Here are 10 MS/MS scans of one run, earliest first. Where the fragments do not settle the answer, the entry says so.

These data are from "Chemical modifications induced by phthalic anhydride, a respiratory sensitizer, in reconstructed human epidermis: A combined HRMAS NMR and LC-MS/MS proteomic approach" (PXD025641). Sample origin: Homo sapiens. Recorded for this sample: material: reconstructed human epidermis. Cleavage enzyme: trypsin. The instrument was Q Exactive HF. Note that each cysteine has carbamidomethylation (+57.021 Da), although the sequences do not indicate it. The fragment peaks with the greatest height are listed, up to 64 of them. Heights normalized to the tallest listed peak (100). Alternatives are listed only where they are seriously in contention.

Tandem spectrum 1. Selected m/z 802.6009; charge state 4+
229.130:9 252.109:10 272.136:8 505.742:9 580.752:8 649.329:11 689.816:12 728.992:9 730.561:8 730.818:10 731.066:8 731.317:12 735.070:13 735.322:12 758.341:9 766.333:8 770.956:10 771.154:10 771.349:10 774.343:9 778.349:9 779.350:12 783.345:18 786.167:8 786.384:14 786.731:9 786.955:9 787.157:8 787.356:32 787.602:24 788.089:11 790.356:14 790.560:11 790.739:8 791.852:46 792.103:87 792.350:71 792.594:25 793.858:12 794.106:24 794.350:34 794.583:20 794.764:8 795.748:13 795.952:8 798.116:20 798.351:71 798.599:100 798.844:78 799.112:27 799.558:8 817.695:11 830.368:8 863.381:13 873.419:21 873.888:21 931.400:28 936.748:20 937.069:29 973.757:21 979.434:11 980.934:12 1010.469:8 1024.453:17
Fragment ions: 798.60 precursor-NH3++++ iso1 | 798.84 precursor-NH3++++ iso2 | 798.35 precursor-NH3++++ | 931.40 y18++ | 873.89 y17++ | 873.42 y8 | 936.75 y26+++ | 1024.45 y20++ | 786.38 y7 | 863.38 y24+++ | 689.82 y13++ | 731.32 b13++ | 980.93 y19++ | 817.70 y23+++ | 649.33 y6 | 979.43 y27+++ | 505.74 y9++ | 728.99 y21+++ | 758.34 y14++ | 778.35 y15-NH3++ | 830.37 y16++ | 1010.47 y9 | 272.14 b3 | 766.33 b14-NH3++ | 580.75 b10++
Possible identities:
1. GGR[+0.9840]QGYHHEHSVDSSGHSGSHHSHTTSQGR - 85%
2. something unlisted - 15%

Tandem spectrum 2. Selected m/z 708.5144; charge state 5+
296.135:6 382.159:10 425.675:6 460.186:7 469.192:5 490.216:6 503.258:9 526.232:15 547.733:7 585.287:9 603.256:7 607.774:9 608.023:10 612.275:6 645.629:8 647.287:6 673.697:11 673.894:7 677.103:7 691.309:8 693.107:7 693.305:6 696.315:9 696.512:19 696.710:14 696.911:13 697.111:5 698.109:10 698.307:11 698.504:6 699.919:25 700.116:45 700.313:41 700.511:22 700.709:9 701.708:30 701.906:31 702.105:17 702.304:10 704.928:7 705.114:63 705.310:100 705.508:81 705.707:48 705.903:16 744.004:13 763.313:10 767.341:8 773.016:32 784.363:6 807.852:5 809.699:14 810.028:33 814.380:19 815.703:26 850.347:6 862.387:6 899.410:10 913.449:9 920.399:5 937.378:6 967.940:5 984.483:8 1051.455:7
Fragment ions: 705.31 precursor-NH3^5 iso1 | 705.51 precursor-NH3^5 iso2 | 705.11 precursor-NH3^5 | 705.71 precursor-NH3^5 iso3 | 773.02 y22+++ | 814.38 y7 | 744.00 y21+++ | 763.31 b8 | 899.41 y17++ | 382.16 b8++ | 585.29 y11++ | 503.26 y4 | 913.45 y8 | 691.31 y19+++ | 645.63 y18+++ | 984.48 y9 | 460.19 b10-H2O++ | 603.26 b12-NH3++ | 425.68 b9++ | 850.35 b9 | 296.14 b3 | 784.36 y15++ | 490.22 b5 | 937.38 b10 | 967.94 y18++ | 469.19 b10++
Possible identities:
1. ASHGHSADSSRQ[+0.9840]SGTHHTESSSHGQAVSSHEQAR - 50%
2. ASHGHSADSSRQSGTHHTESSSHGQAVSSHEQAR via the M+1 peak - 40%

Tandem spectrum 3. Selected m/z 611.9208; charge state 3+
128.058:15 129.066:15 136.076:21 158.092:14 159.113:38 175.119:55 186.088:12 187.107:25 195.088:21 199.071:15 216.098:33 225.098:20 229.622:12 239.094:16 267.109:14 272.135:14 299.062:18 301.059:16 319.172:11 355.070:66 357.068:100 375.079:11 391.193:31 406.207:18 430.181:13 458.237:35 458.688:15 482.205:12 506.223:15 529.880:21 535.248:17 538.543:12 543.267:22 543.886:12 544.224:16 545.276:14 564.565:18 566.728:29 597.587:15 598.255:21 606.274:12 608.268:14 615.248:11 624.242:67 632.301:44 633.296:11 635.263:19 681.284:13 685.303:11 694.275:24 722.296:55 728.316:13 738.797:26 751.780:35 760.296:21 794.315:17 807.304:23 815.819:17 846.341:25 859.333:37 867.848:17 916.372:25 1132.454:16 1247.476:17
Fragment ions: 624.24 y11++ | 175.12 y1 | 722.30 y6 | 159.11 a2 | 859.33 y15-NH3++ | 751.78 y13-NH3++ | 216.10 SQ internal | 391.19 y3 | 566.73 y10++ | 187.11 b2 | 916.37 y8 | 694.28 y12-NH3++ | 760.30 y13++ | 195.09 GH internal | 225.10 HS internal | 635.26 y5 | 867.85 y15++ | 815.82 y14-NH3++ | 1247.48 y11 | 1132.45 y10 | 458.69 y8++ | 506.22 y4 | 158.09 y1-NH3 | 430.18 y7++
Possible identities:
1. VSQDR[+0.9840]DSEGHSEDSER - 90%

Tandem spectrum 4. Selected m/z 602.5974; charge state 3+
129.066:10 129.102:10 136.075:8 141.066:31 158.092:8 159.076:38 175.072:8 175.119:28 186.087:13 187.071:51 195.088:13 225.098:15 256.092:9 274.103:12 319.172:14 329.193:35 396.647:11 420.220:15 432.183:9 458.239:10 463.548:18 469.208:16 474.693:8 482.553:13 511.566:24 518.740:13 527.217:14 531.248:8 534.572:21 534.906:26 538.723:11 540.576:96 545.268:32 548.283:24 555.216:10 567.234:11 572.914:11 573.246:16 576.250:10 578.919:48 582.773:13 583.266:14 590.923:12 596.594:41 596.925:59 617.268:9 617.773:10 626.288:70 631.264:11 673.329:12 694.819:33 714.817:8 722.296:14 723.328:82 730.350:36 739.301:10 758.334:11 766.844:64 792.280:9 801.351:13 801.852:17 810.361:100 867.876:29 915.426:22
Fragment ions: no ion series assigned
Possible identities: no reliable match

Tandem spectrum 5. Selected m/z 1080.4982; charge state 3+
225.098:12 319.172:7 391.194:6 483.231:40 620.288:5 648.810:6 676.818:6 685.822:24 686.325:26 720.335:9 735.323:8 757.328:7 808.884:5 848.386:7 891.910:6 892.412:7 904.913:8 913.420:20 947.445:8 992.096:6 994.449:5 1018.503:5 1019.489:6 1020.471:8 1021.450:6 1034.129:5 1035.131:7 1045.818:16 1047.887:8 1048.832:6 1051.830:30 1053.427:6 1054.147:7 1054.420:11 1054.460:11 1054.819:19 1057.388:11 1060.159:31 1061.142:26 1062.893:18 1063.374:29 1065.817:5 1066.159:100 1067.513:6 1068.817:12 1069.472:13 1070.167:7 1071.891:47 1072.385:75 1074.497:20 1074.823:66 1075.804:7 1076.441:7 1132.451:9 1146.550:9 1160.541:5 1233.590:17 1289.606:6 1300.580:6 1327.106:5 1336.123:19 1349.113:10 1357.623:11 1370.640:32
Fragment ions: 1370.64 y13 | 686.33 y13++ iso1 | 685.82 y13++ | 1233.59 y12 | 225.10 b2 | 1146.55 y11 | 720.34 y7 | 947.45 y9 | 319.17 y3 | 848.39 y8 | 1067.51 y20-NH3++ | 676.82 y13-H2O++ | 1018.50 y10
Possible identities:
1. HSGSRHHEASTHADISRHSQAVQGQSEGSR via the M+3 peak - 90%

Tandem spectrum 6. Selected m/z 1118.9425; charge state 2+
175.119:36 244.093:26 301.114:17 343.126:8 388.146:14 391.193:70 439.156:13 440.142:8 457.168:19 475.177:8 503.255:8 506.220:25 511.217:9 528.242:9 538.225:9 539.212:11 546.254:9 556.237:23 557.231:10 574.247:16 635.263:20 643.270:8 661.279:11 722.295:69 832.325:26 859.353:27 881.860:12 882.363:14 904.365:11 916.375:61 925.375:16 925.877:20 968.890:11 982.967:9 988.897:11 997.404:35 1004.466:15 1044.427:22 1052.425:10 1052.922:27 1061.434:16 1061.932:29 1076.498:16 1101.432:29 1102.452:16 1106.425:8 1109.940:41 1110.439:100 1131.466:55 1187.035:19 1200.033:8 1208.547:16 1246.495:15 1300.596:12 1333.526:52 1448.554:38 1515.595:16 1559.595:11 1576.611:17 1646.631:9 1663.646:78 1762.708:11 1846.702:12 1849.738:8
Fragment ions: 1110.44 precursor-NH3++ | 1663.65 y15 | 391.19 y3 | 722.30 y6 | 916.38 y8 | 1131.47 y10 | 1333.53 y12 | 1109.94 precursor-H2O++ | 1448.55 y13 | 175.12 y1 | 997.40 y19++ | 1061.93 y20++ iso1 | 859.35 y7 | 1052.92 y20-NH3++ | 244.09 b2 | 832.33 y15++ | 506.22 y4 | 556.24 b6-H2O | 1044.43 y9 | 925.88 y17++ iso1 | 635.26 y5 | 457.17 b5-H2O | 301.11 b3 | 1576.61 y14 | 1515.60 b15 | 574.25 b6 | 925.38 y17++ | 1061.43 y20++ | 1246.50 y11 | 882.36 y16++ iso1 | 388.15 b4 | 881.86 y16++ | 1846.70 b18 | 661.28 b7 | 1762.71 y16 | 1559.60 y14-NH3 | 988.90 y19-NH3++ | 968.89 y18++ | 904.37 b9 | 557.23 y10-H2O++ | 1052.43 y20-H2O++ | 546.25 a6 | 475.18 b5 | 1106.43 b11 | 1849.74 y17 | 643.27 b7-H2O
Possible identities:
1. N[+0.9840]QGSSVSQDSDSQGHSEDSER - 95%

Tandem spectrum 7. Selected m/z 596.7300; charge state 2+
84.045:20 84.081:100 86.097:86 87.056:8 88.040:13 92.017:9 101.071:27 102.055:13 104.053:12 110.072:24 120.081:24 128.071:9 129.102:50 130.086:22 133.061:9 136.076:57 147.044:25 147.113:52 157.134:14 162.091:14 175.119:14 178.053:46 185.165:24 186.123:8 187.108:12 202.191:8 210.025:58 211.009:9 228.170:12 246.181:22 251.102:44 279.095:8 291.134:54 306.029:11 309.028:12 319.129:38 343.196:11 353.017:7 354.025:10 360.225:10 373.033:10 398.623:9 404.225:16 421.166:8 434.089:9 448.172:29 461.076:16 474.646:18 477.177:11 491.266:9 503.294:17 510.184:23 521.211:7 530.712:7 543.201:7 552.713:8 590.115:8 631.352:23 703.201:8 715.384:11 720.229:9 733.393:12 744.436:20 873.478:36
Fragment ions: 84.08 K-NH3 immonium | 86.10 L/I immonium | 136.08 Y immonium | 147.11 y1 | 129.10 y1-H2O | 101.07 Q immonium | 246.18 y2 | 130.09 y1-NH3 | 84.05 E-H2O immonium | 102.06 E immonium | 733.39 y6 | 228.17 y2-H2O | 104.05 M immonium | 715.38 y6-H2O | 343.20 y3-NH3 | 360.23 y3 | 491.27 y4 | 87.06 N immonium
Possible identities:
1. DYQELMNVK with an iron(III) ion in place of three protons (+52.911 Da); the site is not settled - 75%
2. something unlisted - 25%

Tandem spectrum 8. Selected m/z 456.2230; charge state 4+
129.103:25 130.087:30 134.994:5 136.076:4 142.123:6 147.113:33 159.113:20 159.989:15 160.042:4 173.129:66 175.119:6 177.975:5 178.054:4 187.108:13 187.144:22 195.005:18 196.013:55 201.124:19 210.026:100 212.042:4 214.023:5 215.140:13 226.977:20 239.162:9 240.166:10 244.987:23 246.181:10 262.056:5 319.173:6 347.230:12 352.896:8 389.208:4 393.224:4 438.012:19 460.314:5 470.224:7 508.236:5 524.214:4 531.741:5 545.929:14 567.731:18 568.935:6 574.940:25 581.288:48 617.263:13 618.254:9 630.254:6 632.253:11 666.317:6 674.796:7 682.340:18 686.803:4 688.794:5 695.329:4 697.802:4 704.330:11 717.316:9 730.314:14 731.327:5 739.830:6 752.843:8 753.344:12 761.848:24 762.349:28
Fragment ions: 147.11 y1 | 130.09 y1-NH3 | 762.35 y13++ iso1 | 574.94 y15+++ | 129.10 y1-H2O | 761.85 y13++ | 159.11 a2 | 545.93 y14+++ | 187.11 b2 | 617.26 b11++ | 753.34 y13-H2O++ iso1 | 347.23 y3 | 704.33 y12++ | 246.18 y2 | 752.84 y13-H2O++ | 508.24 y13+++ | 460.31 y4 | 695.33 y12-H2O++
Possible identities:
1. VSLDVNHFAPDELTVK + a calcium ion in place of two protons (+37.947 Da) (site open) - 90%

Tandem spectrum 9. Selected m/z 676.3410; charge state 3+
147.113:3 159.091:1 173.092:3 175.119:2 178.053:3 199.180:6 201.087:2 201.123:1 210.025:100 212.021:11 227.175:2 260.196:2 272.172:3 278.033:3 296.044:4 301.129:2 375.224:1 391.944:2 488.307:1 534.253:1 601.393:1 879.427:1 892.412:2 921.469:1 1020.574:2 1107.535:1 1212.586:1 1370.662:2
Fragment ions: 199.18 a2 | 147.11 y1 | 1370.66 y12 | 892.41 y16-NH3++ | 227.18 b2 | 921.47 y8 | 1212.59 y10
Possible identities:
1. IIDSAR[+0.9840]SAYQEAMDISKK - 35%
2. something unlisted - 65%

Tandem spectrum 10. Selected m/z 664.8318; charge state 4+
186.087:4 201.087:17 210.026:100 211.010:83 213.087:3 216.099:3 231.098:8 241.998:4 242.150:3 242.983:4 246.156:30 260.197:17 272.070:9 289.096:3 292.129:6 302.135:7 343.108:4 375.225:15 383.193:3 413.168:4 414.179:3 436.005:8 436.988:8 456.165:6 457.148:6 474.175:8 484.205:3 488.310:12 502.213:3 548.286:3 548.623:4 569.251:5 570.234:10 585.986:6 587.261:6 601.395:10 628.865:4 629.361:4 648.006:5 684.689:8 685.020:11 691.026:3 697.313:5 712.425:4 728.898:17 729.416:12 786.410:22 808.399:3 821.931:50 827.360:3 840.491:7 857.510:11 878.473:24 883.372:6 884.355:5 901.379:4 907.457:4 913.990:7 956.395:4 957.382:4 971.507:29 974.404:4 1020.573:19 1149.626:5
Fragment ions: 821.93 y15++ | 246.16 y2 | 971.51 y18++ | 878.47 y16++ | 786.41 y14++ | 728.90 y13++ | 570.23 b5-NH3 | 272.07 b2-NH3 | 474.18 b4 | 913.99 y17++ | 587.26 b5 | 585.99 y16+++ | 457.15 b4-NH3 | 456.17 b4-H2O | 883.37 b8-H2O | 697.31 b6-H2O | 569.25 b5-H2O | 648.01 y18+++ | 884.36 b8-NH3 | 548.62 y15+++ iso1 | 343.11 b3-NH3 | 901.38 b8 | 629.36 y11++ iso1 | 628.87 y11++ | 548.29 y15+++ | 289.10 b2
Possible identities:
1. QCANLQN[+0.9840]AIADAEQRGELALKDAR - 90%